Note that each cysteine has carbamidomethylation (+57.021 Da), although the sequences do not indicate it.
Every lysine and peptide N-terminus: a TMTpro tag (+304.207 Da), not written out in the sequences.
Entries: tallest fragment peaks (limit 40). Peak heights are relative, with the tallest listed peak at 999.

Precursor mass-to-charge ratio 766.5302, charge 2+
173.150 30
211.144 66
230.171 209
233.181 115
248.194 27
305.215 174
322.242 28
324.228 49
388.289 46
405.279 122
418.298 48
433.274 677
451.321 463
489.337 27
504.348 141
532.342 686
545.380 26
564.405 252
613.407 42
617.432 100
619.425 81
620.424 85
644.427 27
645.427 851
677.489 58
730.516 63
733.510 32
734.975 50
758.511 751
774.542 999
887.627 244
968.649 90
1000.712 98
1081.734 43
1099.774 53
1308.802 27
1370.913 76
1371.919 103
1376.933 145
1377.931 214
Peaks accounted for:
int. LP 211.144
whole tag 305.215
int. ILP 324.228
a1+ 405.279
b1+ 433.274
y1+ 451.321
a2+ 504.348
b2+ 532.342
y2+ 564.405
a3+ 617.432
b3+ 645.427
y3+ 677.489
a4+ 730.516
b4+ 758.511
y4+ 774.542
y5+ 887.627
b6+ 968.649
y6+ 1000.712
b7+ 1081.734
y7+ 1099.774
Shortlist:
1) QVILPLLK, 99%
Chemical formula: C61[13C]14H132N12[15N]4O16; Monoisotopic mass: 1531.0358 Da; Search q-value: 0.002; Protein match: Trifunctional purine biosynthetic protein adenosine-3 (GART, P22102); Protein positions: 299-306; Measured neutral mass: 1531.046 Da; Termini: one end was not made by the enzyme; Order taken from the database: none

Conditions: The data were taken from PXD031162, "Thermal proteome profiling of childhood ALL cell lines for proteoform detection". In terms of species, the sample is from Homo sapiens. Sample details: material: cells; health: childhood B cell precursor acute lymphoblastic leukemia; extract: soluble protein after heat treatment; fraction: 56. The proteins underwent trypsin digestion. Data were collected with HCD fragmentation on Q Exactive HF.